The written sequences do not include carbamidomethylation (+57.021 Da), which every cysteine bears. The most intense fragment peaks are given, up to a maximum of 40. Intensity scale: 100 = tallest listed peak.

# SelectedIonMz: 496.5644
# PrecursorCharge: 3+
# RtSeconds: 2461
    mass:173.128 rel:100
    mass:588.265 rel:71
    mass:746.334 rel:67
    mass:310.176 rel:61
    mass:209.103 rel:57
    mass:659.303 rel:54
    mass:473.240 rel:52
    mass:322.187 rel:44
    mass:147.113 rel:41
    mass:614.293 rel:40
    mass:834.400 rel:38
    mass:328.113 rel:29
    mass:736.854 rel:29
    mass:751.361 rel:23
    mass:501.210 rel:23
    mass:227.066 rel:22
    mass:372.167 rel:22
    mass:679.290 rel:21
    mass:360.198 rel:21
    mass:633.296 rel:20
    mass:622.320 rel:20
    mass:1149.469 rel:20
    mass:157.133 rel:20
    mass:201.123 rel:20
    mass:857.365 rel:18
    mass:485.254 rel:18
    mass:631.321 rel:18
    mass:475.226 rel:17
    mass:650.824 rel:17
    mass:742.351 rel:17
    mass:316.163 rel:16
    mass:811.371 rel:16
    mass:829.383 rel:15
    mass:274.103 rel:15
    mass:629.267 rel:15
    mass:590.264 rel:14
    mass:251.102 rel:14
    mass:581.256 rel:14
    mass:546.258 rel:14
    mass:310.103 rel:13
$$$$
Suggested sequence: IAHYEQSADYYK (0.99)
Modified residues: none
Formula: C68H94N16O22
Calculated monoisotopic mass: 1486.6729 Da
Precursor mass error: -1.0 ppm
Matched intensity: 59%
Cleavages seen: 9 of 11
Order taken from the database: I1-H3
Assignments: 588.27 (y4), 746.33 (y6), 310.18 (y2), 209.10 (int. AH), 659.30 (y5), 473.24 (y3), 322.19 (b3), 147.11 (y1), 614.29 (b5), 501.21 (int. AHYE), 372.17 (int. AHY), 679.29 (y11-NH3++), 1149.47 (y9-NH3), 157.13 (a2), 857.37 (y7-NH3), 485.25 (b4), 742.35 (b6), 811.37 (b7-H2O), 829.38 (b7), 274.10 (int. SAD)

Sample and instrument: Species sampled: Homo sapiens. The spectra were recorded with HCD fragmentation.